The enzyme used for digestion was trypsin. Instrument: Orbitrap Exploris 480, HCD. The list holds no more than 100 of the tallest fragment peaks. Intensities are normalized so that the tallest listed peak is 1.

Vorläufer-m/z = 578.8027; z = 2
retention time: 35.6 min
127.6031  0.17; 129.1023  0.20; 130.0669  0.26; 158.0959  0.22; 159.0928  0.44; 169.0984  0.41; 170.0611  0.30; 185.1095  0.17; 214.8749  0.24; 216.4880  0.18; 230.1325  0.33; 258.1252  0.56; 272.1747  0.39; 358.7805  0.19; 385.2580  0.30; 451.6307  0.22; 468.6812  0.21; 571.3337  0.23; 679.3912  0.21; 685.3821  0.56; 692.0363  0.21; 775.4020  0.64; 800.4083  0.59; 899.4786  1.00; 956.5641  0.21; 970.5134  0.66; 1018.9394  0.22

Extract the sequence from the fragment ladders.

Precursor neutral mass is 1155.591 Da (m/z 578.8027, charge state 2+).

With water plus a proton (19.018) as the starting point, the y ladder from the C-terminus reads:
y2 272.1747: +253.1569 = maybe P + R; order not shown
y3 385.2580: +113.0833 = L/I
y4 571.3337: +186.0757 = W
y5 685.3821: +114.0484 = N
y6 800.4083: +115.0262 = D
y7 899.4786: +99.0703 = V
y8 970.5134: +71.0348 = A
Whole peptide (MH+) minus the last y ion: 186.08 = W

The steps fix WAVDNWL<gap 253.1569>, where a mass stands for residues that they leave open. Read L as L or I.

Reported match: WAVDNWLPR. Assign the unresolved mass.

253.1569 Da is PR, whose residues add up to 253.154.
The peptide's calculated mass is 1155.583 Da.

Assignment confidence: 0.99
Fragment assignments:
272.1747,y2
385.2580,y3
571.3337,y4
685.3821,y5
800.4083,y6
899.4786,y7
970.5134,y8
258.1252,b2
158.0959,y1-NH3
230.1325,a2
159.0928,imm. W